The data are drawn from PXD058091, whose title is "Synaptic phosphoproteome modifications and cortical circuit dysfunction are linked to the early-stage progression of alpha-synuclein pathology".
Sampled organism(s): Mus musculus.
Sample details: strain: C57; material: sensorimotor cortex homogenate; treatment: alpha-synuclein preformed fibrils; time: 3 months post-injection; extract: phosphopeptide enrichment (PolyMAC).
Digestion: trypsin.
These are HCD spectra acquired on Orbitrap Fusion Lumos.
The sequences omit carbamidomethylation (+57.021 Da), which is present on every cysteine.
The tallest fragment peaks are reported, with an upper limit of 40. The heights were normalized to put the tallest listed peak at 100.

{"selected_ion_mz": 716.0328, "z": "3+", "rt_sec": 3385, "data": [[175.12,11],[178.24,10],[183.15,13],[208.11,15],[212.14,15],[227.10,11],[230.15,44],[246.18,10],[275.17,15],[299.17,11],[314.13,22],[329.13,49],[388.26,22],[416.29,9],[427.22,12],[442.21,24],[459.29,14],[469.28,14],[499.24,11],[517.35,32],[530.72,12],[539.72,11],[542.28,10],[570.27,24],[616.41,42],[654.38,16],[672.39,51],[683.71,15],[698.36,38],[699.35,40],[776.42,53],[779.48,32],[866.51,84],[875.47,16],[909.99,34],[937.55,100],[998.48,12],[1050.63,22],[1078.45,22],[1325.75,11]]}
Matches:
- TKS[+79.9663]PTPESSTIASYVTLRK | 98%
PTMs: phosphorylation on S3
Chemical formula: C90H153N24O34P
Calculated monoisotopic mass: 2145.0719 Da
From protein: Pleckstrin homology domain containing, family A member 5 (Plekha5, E9Q6H8)
Location: 1018-1036
Neutral mass: 2145.077 Da
Order not shown by the fragments: T1-K2, P4-T5, P6-E7, S8-T10, L17-K19
Ion assignments:
mz,ion
416.29,y3 +LRK
517.35,y4 +T
616.41,y5 +V
779.48,y6 +Y
866.51,y7 +S
937.55,y8 +A
469.28,y8^2
1050.63,y9 +I
1325.75,y12 +SST
776.42,y14^2 +PE
875.47,y16^2 +PT
230.15,b2 +TK
909.99,y17-98^2
212.14,b2-18
299.17,b3-98
998.48,b10-98
1078.45,b10-18
539.72,b10-18^2
227.10,int PE
314.13,int PES